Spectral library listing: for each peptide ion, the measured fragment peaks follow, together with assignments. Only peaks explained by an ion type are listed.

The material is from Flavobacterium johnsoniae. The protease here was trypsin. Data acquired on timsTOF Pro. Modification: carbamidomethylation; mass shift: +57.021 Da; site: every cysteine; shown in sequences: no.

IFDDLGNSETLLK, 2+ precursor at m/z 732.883
```text
233.162  40% a2
376.181  21% b3
378.128  18% internal FDD
474.330  37% y4
491.220  10% b4
594.295  11% y11-NH3²⁺
603.373  19% y5
604.299  43% b5
724.383  27% p-NH3²⁺
804.442  49% y7
844.426  10% y8-NH3
861.465  100% y8
974.547  18% y9
1089.575  49% y10
1204.607  59% y11
```
Match confidence: very high, 99%

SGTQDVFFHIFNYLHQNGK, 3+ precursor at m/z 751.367
```text
244.093  3% internal QD
356.155  9% b4-H2O
374.170  8% b4
380.169  5% internal HQN
471.189  7% b5-H2O
489.193  7% b5
583.296  11% y5
669.673  6% y16³⁺
685.858  8% y11²⁺
696.366  7% y6
735.338  5% b7
973.489  9% y8
1120.541  14% y9
1132.531  4% b10
1517.761  20% y12
1664.837  37% y13
1763.904  25% y14
1861.906  10% y15-NH3
1878.925  57% y15
1989.974  18% y16-NH3
2090.034  29% y17-H2O
2108.039  22% y17
2252.088  100% p
```
Match confidence: very high, 99%

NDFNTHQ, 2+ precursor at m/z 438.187
```text
266.124  14% y2-H2O
284.136  30% y2
385.180  38% y3
482.197  68% y4-NH3
499.226  100% y4
575.211  12% b5-NH3
629.264  10% y5-NH3
646.291  71% y5
743.314  14% y6-H2O
761.322  39% y6
```
Match confidence: very high, 99%